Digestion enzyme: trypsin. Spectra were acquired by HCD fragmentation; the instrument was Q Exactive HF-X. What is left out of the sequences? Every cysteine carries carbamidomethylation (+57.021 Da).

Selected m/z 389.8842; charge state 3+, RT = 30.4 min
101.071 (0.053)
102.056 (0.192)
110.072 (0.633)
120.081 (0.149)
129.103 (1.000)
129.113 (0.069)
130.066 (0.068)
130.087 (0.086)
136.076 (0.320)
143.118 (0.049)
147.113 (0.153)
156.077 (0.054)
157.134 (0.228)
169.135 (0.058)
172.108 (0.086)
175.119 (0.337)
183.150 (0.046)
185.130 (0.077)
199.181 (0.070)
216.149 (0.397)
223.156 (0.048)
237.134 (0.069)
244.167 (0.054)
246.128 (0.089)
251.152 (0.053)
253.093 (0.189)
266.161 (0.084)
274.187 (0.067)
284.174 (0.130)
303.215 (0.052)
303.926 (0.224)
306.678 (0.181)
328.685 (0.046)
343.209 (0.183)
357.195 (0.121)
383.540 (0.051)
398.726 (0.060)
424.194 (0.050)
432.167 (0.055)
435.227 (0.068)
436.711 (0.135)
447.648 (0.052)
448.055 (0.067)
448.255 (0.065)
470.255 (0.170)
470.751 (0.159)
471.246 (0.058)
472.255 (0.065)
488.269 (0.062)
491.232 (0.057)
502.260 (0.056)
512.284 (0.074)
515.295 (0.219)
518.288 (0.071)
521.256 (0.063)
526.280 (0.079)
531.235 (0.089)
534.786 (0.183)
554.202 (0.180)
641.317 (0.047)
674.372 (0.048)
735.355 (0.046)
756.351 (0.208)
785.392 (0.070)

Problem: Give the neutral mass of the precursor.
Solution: 1166.631 Da, i.e. (m/z − 1.00728) × 3.

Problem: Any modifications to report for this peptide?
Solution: None to report.

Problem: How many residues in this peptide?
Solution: 10 residues long.

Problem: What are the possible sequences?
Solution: VKALDEEVHK (prob. 0.99)

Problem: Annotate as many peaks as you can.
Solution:
- E immonium, 102.056
- H immonium, 110.072
- y1-H2O, 129.103
- y1-NH3, 130.087
- y1, 147.113
- y2-H2O, 266.161
- y2, 284.174
- b6++, 328.685
- y7++, 435.227
- b9-H2O++, 502.260
- y4, 512.284
- y9-NH3++, 526.280
- y9++, 534.786
- y5, 641.317
- y6, 756.351
- b7, 785.392

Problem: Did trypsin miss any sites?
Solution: Cleavage did not occur after K2; the total is 1.

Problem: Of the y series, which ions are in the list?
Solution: y1, y2, y4, y5, y6, y7 and y9.

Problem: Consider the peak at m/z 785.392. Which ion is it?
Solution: Ion b7 is the peak at m/z 785.392: the first 7 residues (VKALDEE), charge 1+.

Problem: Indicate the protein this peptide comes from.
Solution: Glutamine--fructose-6-phosphate aminotransferase [isomerizing] 1 (Gfpt1, P47856), residues 66 to 75.